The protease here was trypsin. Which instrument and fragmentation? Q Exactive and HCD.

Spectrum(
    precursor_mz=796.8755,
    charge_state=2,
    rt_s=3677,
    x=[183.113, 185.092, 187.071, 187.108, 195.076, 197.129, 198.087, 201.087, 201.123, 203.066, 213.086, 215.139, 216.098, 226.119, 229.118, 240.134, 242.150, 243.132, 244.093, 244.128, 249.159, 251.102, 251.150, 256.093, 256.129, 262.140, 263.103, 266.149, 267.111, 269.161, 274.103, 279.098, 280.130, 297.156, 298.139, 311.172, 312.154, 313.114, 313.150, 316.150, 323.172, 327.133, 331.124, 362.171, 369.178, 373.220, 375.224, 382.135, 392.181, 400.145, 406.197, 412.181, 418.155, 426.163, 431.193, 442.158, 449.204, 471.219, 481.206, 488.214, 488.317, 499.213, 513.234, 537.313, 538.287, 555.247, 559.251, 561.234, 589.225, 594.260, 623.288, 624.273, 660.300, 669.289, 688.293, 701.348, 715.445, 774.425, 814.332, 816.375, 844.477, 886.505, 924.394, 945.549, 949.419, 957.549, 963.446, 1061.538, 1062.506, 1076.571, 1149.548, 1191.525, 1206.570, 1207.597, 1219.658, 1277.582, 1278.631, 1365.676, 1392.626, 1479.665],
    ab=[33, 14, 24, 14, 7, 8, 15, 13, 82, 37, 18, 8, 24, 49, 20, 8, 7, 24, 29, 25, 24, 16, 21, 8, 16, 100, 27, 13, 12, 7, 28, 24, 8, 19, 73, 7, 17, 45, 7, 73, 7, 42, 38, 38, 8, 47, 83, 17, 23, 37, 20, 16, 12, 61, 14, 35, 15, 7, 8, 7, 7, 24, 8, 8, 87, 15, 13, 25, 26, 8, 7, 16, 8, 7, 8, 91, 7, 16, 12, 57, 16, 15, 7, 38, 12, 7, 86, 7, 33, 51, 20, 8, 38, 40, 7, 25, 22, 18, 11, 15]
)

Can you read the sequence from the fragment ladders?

The uncharged mass of the precursor at m/z 796.8755 (2+) is 1591.736 Da.

The y series goes from the C-terminus, and its starting value is water plus a proton (19.018):
y2 262.140: +243.122 = a gap consistent with D + K, or R + S
y3 375.224: +113.084 = L/I
y4 538.287: +163.063 = Y
y5 701.348: +163.061 = Y
y6 816.375: +115.027 = D
y7 963.446: +147.071 = F
y8 1062.506: +99.060 = V
y9 1149.548: +87.042 = S
y10 1206.570: +57.022 = G
y12 1392.626: +186.056 = a gap consistent with A + D, or E + G
y13 1479.665: +87.039 = S
From the last y ion to the intact peptide (MH+): 113.08 = L/I

From a start of one proton (1.007), the b ions read from the N-terminal end:
b2 201.123: +200.116 = a gap consistent with L/I + S, or T + V
b3 316.150: +115.027 = D

b 316.150 plus y 1206.570 differs from the neutral mass plus two protons by 71.03 = A

From these steps alone: LSDAGSVFDYYL<gap 243.122>. I and L are not distinguished.

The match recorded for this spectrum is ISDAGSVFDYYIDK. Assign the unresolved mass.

DK accounts for the 243.122 gap (calc. 243.122).
Its calculated mass is 1591.741 Da, and the precursor gives 1591.736.

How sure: near certain
Fragment ions:
262.140: y2
701.348: y5
538.287: y4
963.446: y7
375.224: y3
201.123: b2
316.150: b3
298.139: b3-H2O
426.163: internal FDY
816.375: y6
331.124: internal SDAG
1206.570: y10
362.171: internal VFD
442.158: internal DYY
1062.506: y8
183.113: b2-H2O
244.093: internal DAG
274.103: internal SDA
589.225: internal FDYY
244.128: y2-H2O
216.098: internal AGS
392.181: internal YID
1149.548: y9
555.247: internal DYYI
1479.665: y13
198.087: internal AGS-H2O
449.204: internal SVFD
1392.626: y12
256.093: internal SDA-H2O
369.178: b4-H2O
513.234: b6-H2O